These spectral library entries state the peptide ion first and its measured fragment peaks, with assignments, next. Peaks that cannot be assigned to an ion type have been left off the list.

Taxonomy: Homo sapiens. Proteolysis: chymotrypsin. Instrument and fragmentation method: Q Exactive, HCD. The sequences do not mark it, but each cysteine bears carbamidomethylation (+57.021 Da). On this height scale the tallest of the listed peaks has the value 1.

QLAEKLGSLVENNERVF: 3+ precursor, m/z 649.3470
> 224.139 0.09 b2-H2O+
> 242.149 0.11 b2+
> 421.256 0.13 y3+
> 550.298 0.17 y4+
> 643.350 0.26 prec-H2O+++
> 643.680 0.35 prec-NH3+++
> 664.335 0.23 y5+
> 761.355 0.08 y6-NH3+
> 778.383 0.65 y6+
> 810.439 0.14 b8-NH3+
> 852.950 0.15 y15++
> 853.449 0.18 y15++ isotope
> 889.418 0.14 y7-H2O+
> 890.400 0.18 y7-NH3+
> 907.426 1.00 y7+
> 923.527 0.13 b9-NH3+
> 1006.494 0.33 y8+
> 1263.634 0.16 y11+
ID confidence: 0.99

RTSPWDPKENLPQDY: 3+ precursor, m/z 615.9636
> 136.076 0.20 imm. Y
> 182.081 0.30 y1+
> 198.124 0.03 internal PQ-CO
> 216.097 0.03 internal EN-CO
> 226.118 0.22 internal PQ
> 226.153 0.05 internal PK
> 244.093 0.05 internal EN
> 279.097 0.05 y2-H2O+
> 297.108 0.27 y2+
> 341.145 0.33 internal PQD
> 345.188 0.12 b3+
> 407.155 0.03 y3-H2O+
> 469.240 0.03 internal PKEN
> 505.193 0.09 y4-NH3+
> 522.219 0.20 y4+
> 540.266 0.04 b9-H2O++
> 582.324 0.26 internal PKENL
> 597.778 0.03 b10-NH3++
> 600.327 0.04 a5+
> 606.292 0.13 b10++
> 628.320 0.15 b5+
> 653.828 0.03 b11-H2O++
> 654.324 0.06 b11-NH3++
> 662.835 0.16 b11++
> 725.333 0.03 b6-H2O+
> 726.318 0.03 b6-NH3+
> 743.346 1.00 b6+
> 766.875 0.03 b13-NH3++
> 775.390 0.07 b13++
> 824.384 0.03 b14-NH3++
> 832.906 0.08 b14++
> 840.399 0.04 b7+
> 968.493 0.03 b8+
> 1324.666 0.05 b11+
ID confidence: 0.99

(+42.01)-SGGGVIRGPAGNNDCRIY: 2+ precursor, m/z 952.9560
> 295.165 0.02 y2+
> 301.114 0.09 b4+
> 317.138 0.02 internal CR
> 372.188 0.04 a5+
> 382.171 0.01 b5-H2O+
> 400.182 0.12 b5+
> 434.240 0.02 y3-NH3+
> 451.267 0.02 y3+
> 513.266 0.03 b6+
> 611.297 1.00 y4+
> 618.774 0.01 y11++
> 641.376 0.01 a7+
> 669.367 0.13 b7+
> 709.362 0.01 b8-NH3+
> 753.365 0.01 y13++
> 797.362 0.01 b16-NH3++
> 805.875 0.21 b16++
> 831.409 0.01 y15++
> 840.362 0.02 y6+
> 862.418 0.11 b17++
> 879.920 0.01 y17-NH3++
> 888.435 0.01 y17++
> 894.480 0.05 b10+
> 943.950 0.18 prec-H2O++
> 944.443 0.36 prec-NH3++
> 1011.434 0.03 y8+
> 1065.547 0.02 b12+
> 1179.528 0.06 y10+
> 1219.521 0.02 y11-NH3+
> 1236.541 0.17 y11+
> 1277.592 0.01 b14-NH3+
> 1294.613 0.89 b14+
> 1375.611 0.06 y12-NH3+
> 1454.644 0.02 b15+
> 1488.700 0.05 y13-NH3+
> 1593.724 0.04 b16-NH3+
ID confidence: 0.99

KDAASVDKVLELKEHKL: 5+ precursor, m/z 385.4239
> 132.102 0.43 y1+
> 226.118 0.31 b2-H2O+
> 227.102 0.10 b2-NH3+
> 244.128 0.45 b2+
> 260.196 0.17 y2+
> 263.652 0.10 y4++
> 297.156 0.11 b3-H2O+
> 315.166 0.65 b3+
> 343.198 0.14 b10+++
> 395.204 0.30 internal KEH
> 439.758 0.15 y7-H2O++
> 448.760 0.14 y7++
> 451.270 0.39 y11+++
> 473.234 0.14 b5+
> 484.290 0.12 y12+++
> 505.306 0.18 y8++
> 508.288 0.15 y4-H2O+
> 513.302 0.12 y13+++
> 513.637 0.16 y13+++ isotope
> 526.298 1.00 y4+
> 554.837 0.23 y9++
> 654.395 0.14 y5+
> 676.400 0.22 y11++
> 896.515 0.11 y7+
ID confidence: 0.99

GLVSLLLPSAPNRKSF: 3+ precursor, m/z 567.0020
> 120.081 0.27 imm. F
> 143.118 0.45 a2+
> 159.112 0.04 internal VS-CO
> 166.086 0.37 y1+
> 171.113 0.36 b2+
> 173.127 0.07 internal SL-CO
> 185.091 0.05 internal PS
> 185.165 0.07 internal LV-CO
> 187.108 0.07 internal VS
> 199.180 0.11 internal LL-CO
> 201.123 0.29 internal SL
> 213.159 0.06 internal LV
> 227.175 0.15 internal LL
> 238.118 0.05 internal PSA-H2O
> 256.130 0.04 internal PSA
> 270.181 0.11 b3+
> 282.181 0.07 internal LVS-H2O
> 300.192 0.06 internal LVS
> 314.207 0.48 internal SLL
> 339.202 0.03 b4-H2O+
> 357.214 0.06 b4+
> 413.275 0.06 internal LVSL
> 427.291 0.08 internal SLLL
> 502.269 0.94 y9++
> 558.813 0.26 y10++
> 615.352 0.07 y11++
> 671.897 0.04 y12++
> 715.408 0.10 y13++
> 748.408 0.19 y6+
> 819.439 0.07 y7+
> 906.480 0.10 y8+
> 986.512 0.04 y9-NH3+
> 1003.532 1.00 y9+
> 1116.614 0.09 y10+
ID confidence: 0.99

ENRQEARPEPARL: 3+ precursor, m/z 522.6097
> 132.102 0.10 y1+
> 226.082 0.82 b2-H2O+
> 442.720 0.32 b7++
> 455.267 1.00 y8++
> 456.293 0.30 y4+
> 479.594 0.76 y12+++
> 516.607 0.68 prec-H2O+++
> 516.938 0.90 prec-NH3+++
> 555.768 0.31 b9++
> 583.819 0.13 y10++
> 629.302 0.12 a5+
> 639.814 0.11 b11++
> 653.357 0.10 y11-NH3++
> 657.293 0.44 b5+
> 682.389 0.43 y6+
ID confidence: 0.99